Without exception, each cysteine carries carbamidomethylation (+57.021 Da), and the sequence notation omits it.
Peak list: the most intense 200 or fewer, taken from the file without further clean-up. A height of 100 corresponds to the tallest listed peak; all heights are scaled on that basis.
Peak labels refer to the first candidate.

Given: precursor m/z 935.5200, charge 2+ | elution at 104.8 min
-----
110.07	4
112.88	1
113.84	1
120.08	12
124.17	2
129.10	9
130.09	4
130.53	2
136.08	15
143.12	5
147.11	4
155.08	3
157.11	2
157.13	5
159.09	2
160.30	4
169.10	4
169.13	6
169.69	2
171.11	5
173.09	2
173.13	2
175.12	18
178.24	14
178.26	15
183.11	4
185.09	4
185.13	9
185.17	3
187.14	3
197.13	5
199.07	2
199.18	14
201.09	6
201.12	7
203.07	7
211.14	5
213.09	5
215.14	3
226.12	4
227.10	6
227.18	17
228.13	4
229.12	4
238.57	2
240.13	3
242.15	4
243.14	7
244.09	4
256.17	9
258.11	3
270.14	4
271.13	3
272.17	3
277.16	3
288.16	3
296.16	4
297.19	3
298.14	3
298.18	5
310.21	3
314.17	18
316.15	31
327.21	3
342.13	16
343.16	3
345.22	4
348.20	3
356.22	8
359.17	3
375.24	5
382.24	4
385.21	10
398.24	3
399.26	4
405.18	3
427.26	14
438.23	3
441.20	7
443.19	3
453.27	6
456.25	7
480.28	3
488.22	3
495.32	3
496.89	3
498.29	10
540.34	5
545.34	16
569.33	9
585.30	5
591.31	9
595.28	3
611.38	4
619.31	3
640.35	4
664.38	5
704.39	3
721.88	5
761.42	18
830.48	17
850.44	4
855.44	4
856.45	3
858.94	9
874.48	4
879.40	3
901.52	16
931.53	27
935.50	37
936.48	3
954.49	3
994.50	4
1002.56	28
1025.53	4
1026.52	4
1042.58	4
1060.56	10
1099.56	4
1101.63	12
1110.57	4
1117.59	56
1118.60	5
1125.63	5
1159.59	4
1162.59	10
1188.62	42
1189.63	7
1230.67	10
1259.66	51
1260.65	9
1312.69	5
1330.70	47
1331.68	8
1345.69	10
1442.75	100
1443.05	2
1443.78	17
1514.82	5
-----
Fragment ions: 175.12: y1, 375.24: y3, 591.31: y5, 704.39: y6, 761.42: y7, 931.53: y9, 1060.56: y10, 1117.59: y11, 1188.62: y12, 1259.66: y13, 1330.70: y14, 1443.78: y15, 1514.82: y16, 227.18: b2, 356.22: b3, 427.26: b4, 540.34: b5, 611.38: b6, 157.11: y1-H2O, 1099.56: y11-H2O, 1312.69: y14-H2O, 199.18: a2, 399.26: a4, 228.13: int(GIG), 244.09: int(GEG), 256.17: int(ALA), 258.11: int(AGE), 296.16: int(LEA-H2O), 314.17: int(LEA), 327.21: int(ALAA), 385.21: int(EALA), 1189.63: y12 isotope
What it could be:
1. ILEALAAAGEGIGLSELSR (very strong, 99%)
Elemental formula: C81H140N22O28 | Monoisotopic mass: 1869.0207 Da | Neutral mass: 1869.025 Da
Another precursor seems to contribute: HADNNVDIQEFMVMPAGASDFASALR (3+), giving 664.38: y6, 879.40: b8, 994.50: y10, 1162.59: y12

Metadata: Taxon: Moorella thermoacetica ATCC 39073. Recorded for this sample: strain: ATCC 39073. Protease used: trypsin. Spectra were recorded on Orbitrap Fusion Lumos using HCD fragmentation.